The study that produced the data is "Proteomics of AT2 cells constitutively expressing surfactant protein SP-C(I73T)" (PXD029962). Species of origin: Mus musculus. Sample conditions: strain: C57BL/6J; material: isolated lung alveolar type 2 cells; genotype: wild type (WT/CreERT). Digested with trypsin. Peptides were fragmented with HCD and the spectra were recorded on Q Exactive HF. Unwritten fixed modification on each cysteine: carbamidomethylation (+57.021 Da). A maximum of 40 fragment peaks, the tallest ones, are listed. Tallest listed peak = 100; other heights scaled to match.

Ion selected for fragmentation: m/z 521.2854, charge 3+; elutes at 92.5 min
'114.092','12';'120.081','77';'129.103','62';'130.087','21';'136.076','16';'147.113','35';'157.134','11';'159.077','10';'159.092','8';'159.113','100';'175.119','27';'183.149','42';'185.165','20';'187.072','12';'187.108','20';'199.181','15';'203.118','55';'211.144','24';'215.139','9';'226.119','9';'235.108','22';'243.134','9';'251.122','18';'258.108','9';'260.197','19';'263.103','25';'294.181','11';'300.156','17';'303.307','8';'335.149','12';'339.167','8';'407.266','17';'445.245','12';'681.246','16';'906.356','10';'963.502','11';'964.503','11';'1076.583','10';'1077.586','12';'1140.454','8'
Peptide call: SVDAILEESTEKLK (prob. 90%)
Mods: none | Elemental formula: C67H116N16O26 | Calculated monoisotopic mass: 1560.8247 Da | Mass error: +6.2 ppm | Explained intensity: 37% | Backbone bonds with an ion: 5 of 13 | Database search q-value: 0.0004 | Source protein: Ubiquitin carboxyl-terminal hydrolase 47 (Usp47, Q8BY87) | Location: 868-881 | Precursor neutral mass: 1560.834 Da | Stretches of unproven order: S1-V2, D3-I5, E7-K12
Fragment matches:
129.103: y_1-H2O
130.087: y_1-NH3
147.113: y_1
159.113: a_2
187.108: b_2
260.197: y_2
300.156: int(DAI)
963.502: y_8
964.503: y_8 13C
1076.583: y_9
1077.586: y_9 13C